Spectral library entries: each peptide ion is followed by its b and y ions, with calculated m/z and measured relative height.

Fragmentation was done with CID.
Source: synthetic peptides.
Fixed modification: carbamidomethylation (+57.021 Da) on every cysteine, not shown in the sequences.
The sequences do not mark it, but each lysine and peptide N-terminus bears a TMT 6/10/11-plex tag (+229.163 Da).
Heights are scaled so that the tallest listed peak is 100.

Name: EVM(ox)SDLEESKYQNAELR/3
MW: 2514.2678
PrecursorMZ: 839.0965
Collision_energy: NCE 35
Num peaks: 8
288.203 33 y2
669.372 50 y9++
733.894 33 y10++
807.376 67 b5
811.921 50 b10++
854.957 100 y12++
1114.543 83 b15++
1171.085 17 b16++

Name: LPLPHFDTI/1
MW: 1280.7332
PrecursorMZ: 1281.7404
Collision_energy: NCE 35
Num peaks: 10
440.307 4 b2
553.391 38 b3
632.304 4 y5
729.357 73 y6
787.503 18 b5
842.441 2 y7
934.571 20 b6
939.493 100 y8
1049.598 82 b7
1150.646 16 b8

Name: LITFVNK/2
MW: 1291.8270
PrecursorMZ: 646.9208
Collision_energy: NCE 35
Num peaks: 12
343.254 56 b1
376.276 15 y1
456.338 50 b2
490.319 42 y2
557.386 29 b3
589.387 35 y3
704.454 26 b4
736.456 40 y4
803.523 31 b5
837.503 100 y5
917.566 12 b6
950.587 72 y6

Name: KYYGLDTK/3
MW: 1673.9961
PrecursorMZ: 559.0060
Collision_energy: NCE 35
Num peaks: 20
294.218 7 b1++
376.276 25 y1
457.281 24 b3++
477.323 50 y2
485.792 23 b4++
542.334 18 b5++
544.795 17 y7++
587.428 9 b1
592.350 13 y3
599.847 100 b6++
650.371 4 b7++
705.434 5 y4
750.491 15 b2
762.456 24 y5
913.555 1 b3
925.519 6 y6
970.576 1 b4
1083.660 1 b5
1088.583 4 y7
1198.687 4 b6

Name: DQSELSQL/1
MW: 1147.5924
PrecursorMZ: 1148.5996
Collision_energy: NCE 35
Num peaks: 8
345.197 9 b1
473.256 16 b2
560.288 21 b3
689.330 100 b4
802.414 87 b5
804.410 3 y7
889.446 57 b6
1017.505 72 b7